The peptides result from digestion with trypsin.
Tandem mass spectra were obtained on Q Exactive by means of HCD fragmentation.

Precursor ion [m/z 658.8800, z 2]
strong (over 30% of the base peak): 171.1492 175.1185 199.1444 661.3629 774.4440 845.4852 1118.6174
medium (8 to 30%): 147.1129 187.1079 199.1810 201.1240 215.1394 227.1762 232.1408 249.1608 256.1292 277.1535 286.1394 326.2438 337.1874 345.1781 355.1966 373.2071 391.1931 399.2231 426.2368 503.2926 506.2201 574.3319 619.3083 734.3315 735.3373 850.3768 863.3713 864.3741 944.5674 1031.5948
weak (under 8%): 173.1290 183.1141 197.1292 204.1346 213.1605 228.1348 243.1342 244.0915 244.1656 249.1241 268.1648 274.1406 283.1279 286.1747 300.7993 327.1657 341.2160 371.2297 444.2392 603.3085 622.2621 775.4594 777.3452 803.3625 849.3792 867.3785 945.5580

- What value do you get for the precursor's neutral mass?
  With 1.00728 as the proton mass, (m/z − 1.00728) × 2 = 1315.745 Da.

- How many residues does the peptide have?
  Peptide length = 14 residues.

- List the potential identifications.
  VVSSVALSATAVGR
Reliability: 99%

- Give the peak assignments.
  171.1492: a2, 173.1290: int LS-CO, 175.1185: y1, 183.1141: int LS-H2O, 187.1079: int VS, 199.1444: b2, 201.1240: int LS, 228.1348: int AVG, 232.1408: y2, 256.1292: int VSS-H2O, 268.1648: b3-H2O, 274.1406: int VSS, 286.1747: b3, 345.1781: int SSVA, 355.1966: b4-H2O, 371.2297: int SVAL, 373.2071: b4, 503.2926: y5, 574.3319: y6, 661.3629: y7, 774.4440: y8, 845.4852: y9, 944.5674: y10, 1031.5948: y11, 1118.6174: y12

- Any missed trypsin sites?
  It has none.

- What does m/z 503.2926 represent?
  m/z 503.2926 corresponds to y5, i.e. the last 5 residues (TAVGR), charge 1+.

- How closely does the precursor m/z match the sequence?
  The deviation from the calculated m/z of 658.8803 is -0.4 ppm.